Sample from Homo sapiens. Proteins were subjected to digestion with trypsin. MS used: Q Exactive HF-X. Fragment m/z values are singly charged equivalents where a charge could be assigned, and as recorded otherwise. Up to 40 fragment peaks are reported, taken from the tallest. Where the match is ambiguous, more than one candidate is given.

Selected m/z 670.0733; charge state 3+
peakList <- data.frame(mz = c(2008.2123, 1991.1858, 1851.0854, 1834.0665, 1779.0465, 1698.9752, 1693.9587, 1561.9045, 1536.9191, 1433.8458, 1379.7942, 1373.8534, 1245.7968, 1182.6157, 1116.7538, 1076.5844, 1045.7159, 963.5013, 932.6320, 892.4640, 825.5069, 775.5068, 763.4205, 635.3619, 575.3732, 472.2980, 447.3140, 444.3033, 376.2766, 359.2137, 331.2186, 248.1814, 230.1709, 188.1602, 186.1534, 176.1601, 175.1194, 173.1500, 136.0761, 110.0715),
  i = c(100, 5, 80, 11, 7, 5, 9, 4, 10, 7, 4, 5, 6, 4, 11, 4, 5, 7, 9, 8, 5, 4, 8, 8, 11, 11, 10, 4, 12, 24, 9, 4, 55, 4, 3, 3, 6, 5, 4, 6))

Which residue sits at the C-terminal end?
Lysine (K).

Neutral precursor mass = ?
Applying (m/z − 1.00728) × 3 yields 2007.198 Da.

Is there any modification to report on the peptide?
Yes (a TMT 6/10/11-plex tag on the N-terminus, a TMT 6/10/11-plex tag on K8 and a TMT 6/10/11-plex tag on K11).

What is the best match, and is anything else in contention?
  [TMT6plex]-EIYQEALK[TMT6plex]QAK[TMT6plex]	99%

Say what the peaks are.
2008.2123 = parent | 230.1709 = whole tag | 359.2137 = b1 | 376.2766 = y1 | 575.3732 = y3 | 472.2980 = b2 | 1116.7538 = y6 | 1536.9191 = y9 | 447.3140 = y2 | 331.2186 = a1 | 932.6320 = y4 | 892.4640 = b5 | 635.3619 = b3 | 763.4205 = b4 | 963.5013 = b6 | 1433.8458 = b8 | 1245.7968 = y7 | 1045.7159 = y5 | 825.5069 = y10++ | 1373.8534 = y8 | 444.3033 = a2 | 1076.5844 = b7 | 1561.9045 = b9 | 136.0761 = imm(Y)

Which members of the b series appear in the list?
b1, b2, b3, b4, b5, b6, b7, b8 and b9.

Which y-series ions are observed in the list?
y1, y2, y3, y4, y5, y6, y7, y8, y9 and y10.

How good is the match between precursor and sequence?
The calculated m/z equals 670.0730; accordingly, the error equals +0.4 ppm.

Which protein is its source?
Tetratricopeptide repeat protein 19, mitochondrial (TTC19, Q6DKK2), residues 339 to 349.